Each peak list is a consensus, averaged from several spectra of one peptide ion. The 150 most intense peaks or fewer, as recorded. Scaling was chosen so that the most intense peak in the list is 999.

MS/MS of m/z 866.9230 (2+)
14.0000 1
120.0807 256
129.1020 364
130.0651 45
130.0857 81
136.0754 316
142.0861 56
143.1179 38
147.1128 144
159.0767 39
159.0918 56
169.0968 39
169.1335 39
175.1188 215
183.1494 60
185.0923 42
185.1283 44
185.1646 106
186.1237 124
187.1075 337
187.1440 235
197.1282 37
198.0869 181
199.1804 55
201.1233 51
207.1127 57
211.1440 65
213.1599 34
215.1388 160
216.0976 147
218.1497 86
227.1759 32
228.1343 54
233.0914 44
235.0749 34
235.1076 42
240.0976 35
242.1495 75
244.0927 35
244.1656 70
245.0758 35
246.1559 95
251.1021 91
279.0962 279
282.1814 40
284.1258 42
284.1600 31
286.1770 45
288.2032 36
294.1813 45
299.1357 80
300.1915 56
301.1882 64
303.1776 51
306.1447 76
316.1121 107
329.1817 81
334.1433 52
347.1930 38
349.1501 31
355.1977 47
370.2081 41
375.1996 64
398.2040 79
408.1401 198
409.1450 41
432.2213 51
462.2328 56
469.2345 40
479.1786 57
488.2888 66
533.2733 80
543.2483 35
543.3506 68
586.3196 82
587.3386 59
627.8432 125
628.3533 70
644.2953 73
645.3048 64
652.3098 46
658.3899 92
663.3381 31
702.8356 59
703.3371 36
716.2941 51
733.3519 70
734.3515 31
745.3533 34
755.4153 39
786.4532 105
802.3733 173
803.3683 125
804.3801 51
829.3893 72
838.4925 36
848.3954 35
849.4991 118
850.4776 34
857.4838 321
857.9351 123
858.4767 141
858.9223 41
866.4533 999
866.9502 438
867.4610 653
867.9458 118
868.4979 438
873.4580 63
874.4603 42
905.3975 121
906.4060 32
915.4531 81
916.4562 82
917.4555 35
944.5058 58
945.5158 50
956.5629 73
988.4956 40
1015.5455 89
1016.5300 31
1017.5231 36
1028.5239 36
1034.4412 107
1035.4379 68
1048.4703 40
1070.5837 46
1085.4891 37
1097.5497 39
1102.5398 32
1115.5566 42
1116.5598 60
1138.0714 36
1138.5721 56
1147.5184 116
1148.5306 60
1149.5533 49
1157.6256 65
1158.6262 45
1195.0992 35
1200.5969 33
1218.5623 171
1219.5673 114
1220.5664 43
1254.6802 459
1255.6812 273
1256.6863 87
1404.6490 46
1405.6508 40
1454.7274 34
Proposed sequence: GSALK(+58.01)ALEGDAEWEAK [0.99]
Modified residues: carboxymethylation on K5
Chemical formula: C75H117N19O28
Monoisotopic mass: 1731.8315 Da
Matched intensity: 19%
Cleavages seen: 11 of 15
Peaks accounted for: y1-18 129.1020, y1-17 130.0857, y1 147.1128, imm(W) 159.0918, b3-18 198.0869, y2-17 201.1233, b3 216.0976, y2 218.1497, internal-GDA 244.0927, a4 301.1882, internal-DAE 316.1121, b4 329.1817, y3 347.1930, y4 533.2733, b6 586.3196, y12^2+ 702.8356, y12^2+ isotope 703.3371, y6 733.3519, y6 isotope 734.3515, y8 905.3975, y8 isotope 906.4060, y9 1034.4412, y9 isotope 1035.4379, y10 1147.5184, y10 isotope 1148.5306, y10 2nd isotope 1149.5533, y11 1218.5623, y11 isotope 1219.5673, y11 2nd isotope 1220.5664
Probably co-isolated: YDEAPSNVAQAVIEAR [z=2] - y1 175.1188, y2 246.1559, b2 279.0962, y3 375.1996, b3 408.1401, b4 479.1786, y4 488.2888, y6 658.3899, y7 786.4532, y8 857.4838, y9 956.5629, y10 1070.5837, y11 1157.6256, y12 1254.6802

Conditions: In terms of species, the sample is from Escherichia coli. The data were collected using HCD fragmentation.